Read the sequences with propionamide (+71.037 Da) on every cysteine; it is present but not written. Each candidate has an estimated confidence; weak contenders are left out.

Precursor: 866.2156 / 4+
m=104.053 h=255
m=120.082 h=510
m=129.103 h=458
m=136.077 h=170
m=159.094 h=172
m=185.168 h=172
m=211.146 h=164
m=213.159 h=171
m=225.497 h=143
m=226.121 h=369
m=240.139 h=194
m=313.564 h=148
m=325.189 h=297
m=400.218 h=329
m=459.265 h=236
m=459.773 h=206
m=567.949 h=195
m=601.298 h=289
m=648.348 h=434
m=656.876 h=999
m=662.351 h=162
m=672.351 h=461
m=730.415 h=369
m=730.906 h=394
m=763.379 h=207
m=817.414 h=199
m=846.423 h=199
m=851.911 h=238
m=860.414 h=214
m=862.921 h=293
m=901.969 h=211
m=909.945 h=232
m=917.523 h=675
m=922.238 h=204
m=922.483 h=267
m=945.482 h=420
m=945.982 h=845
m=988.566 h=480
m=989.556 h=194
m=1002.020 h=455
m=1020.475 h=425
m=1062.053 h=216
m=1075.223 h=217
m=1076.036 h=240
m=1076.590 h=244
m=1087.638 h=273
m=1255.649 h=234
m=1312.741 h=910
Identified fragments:
| m/z | ion |
|---|---|
| 917.523 | y7 |
| 459.265 | y7^2 |
| 988.566 | y8 |
| 1087.638 | y9 |
| 1312.741 | y11 |
| 656.876 | y11^2 |
| 730.415 | y12^2 |
| 400.218 | b4 |
| 860.414 | b15^2 |
| 909.945 | b16^2 |
| 945.482 | b17^2 |
| 1002.020 | b18^2 |
| 648.348 | y11-NH3^2 |
| 240.139 | b2-H2O |
| 851.911 | b15-NH3^2 |
| 213.159 | int. VI |
| 226.121 | int. PQ |
| 325.189 | int. PQV |
| 104.053 | immonium M |
| 120.082 | immonium F |
| 136.077 | immonium Y |
| 945.982 | b17^2 M+1 |
Top hit: KEAAPYMQKEEDVISVALFPQVAPQFLKER (confidence 0.45) or KEAAPYMQKEEDVLSVALFPQVAPQFLKER (confidence 0.45)
Measured neutral mass: 3460.833 Da

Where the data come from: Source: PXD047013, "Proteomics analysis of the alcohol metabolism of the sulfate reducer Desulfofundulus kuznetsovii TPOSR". Sampled organism(s): Desulfofundulus sp. TPOSR. The digest was prepared with trypsin. Measured on Orbitrap Exploris 480 (HCD).